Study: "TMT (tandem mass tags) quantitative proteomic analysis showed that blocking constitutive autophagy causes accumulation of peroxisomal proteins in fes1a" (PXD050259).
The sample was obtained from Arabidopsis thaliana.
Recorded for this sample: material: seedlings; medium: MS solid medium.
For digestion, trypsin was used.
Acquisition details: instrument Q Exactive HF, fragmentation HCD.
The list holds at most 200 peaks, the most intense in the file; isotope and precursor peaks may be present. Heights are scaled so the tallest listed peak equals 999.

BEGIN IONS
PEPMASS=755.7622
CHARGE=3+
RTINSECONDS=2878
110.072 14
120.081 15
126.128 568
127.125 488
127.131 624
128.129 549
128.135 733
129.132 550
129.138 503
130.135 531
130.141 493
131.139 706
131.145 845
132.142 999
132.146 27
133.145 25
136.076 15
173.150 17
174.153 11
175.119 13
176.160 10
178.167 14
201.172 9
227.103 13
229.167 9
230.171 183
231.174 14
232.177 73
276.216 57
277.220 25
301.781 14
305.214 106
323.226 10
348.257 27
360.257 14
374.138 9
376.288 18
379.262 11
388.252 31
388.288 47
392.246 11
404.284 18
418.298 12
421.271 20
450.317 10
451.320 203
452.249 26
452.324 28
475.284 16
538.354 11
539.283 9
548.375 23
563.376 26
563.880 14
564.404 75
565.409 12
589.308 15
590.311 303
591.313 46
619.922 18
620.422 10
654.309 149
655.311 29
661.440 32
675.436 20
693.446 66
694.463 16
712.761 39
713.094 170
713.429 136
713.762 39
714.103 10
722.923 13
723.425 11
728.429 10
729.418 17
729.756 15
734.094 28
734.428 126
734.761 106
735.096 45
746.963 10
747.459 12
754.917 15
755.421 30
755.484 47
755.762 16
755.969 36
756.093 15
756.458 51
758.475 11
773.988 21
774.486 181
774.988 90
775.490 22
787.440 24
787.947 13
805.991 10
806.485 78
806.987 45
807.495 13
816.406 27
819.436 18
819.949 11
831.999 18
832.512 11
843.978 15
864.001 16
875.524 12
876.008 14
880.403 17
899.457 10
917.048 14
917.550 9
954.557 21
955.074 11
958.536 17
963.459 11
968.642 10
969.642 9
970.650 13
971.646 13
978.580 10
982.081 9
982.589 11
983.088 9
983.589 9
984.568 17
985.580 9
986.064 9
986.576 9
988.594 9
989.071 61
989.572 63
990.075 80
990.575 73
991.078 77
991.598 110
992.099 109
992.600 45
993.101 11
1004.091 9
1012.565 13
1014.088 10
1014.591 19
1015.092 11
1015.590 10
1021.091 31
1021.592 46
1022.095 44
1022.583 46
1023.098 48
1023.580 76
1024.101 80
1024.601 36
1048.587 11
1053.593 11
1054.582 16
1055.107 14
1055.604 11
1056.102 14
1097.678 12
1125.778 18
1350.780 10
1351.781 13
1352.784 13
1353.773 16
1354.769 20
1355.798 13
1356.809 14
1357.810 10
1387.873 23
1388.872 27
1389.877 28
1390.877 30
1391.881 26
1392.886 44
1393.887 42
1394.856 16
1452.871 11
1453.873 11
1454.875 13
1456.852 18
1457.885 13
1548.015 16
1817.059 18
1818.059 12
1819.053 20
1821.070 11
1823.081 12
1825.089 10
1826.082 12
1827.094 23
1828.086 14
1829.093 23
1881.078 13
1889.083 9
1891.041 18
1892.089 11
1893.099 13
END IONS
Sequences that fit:
1. [+304.2071]-M[+15.9949]SDPEM[+15.9949]IK[+304.2071]EIK[+304.2071] (0.99)
PTMs: a TMTpro tag on the N-terminus, oxidation on M1, oxidation on M6, a TMTpro tag on K8 and a TMTpro tag on K11 | Formula: C80[13C]21H172N16[15N]6O30S2 | Calculated mass: 2264.2578 Da | Explained intensity: 72% | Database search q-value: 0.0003 | Neutral mass: 2264.265 Da
Fragment ions:
- 132.142: tag reporter
- 131.145: tag reporter
- 128.135: tag reporter
- 131.139: tag reporter
- 127.131: tag reporter
- 126.128: tag reporter
- 129.132: tag reporter
- 128.129: tag reporter
- 130.135: tag reporter
- 129.138: tag reporter
- 130.141: tag reporter
- 127.125: tag reporter
- 590.311: b3-CH4SO
- 451.320: y1
- 774.486: y8-CH4SO++
- 654.309: b3
- 734.428: p-CH4SO+++
- 305.214: whole tag
- 734.761: p-CH4SO+++ 13C
- 774.988: y8-CH4SO++ 13C
- 806.485: y8++
- 564.404: y2
- 693.446: y3
- 591.313: b3-CH4SO 13C
- 735.096: p-CH4SO+++ 13C2
- 806.987: y8++ 13C
- 655.311: b3 13C
- 452.324: y1 13C
- 132.146: tag reporter
- 816.406: b5-CH4SO
- 563.376: y4++
- 452.249: b1
- 133.145: tag reporter
- 775.490: y8-CH4SO++ 13C2
- 675.436: y3-H2O
- 619.922: y5++
- 831.999: y9-CH4SO++
- 880.403: b5
- 475.284: b2-CH4SO
- 755.762: p+++
- 864.001: y9++
- 756.093: p+++ 13C
- 563.880: y4++ 13C
- 807.495: y8++ 13C2
- 565.409: y2 13C
- 620.422: y5++ 13C
- 539.283: b2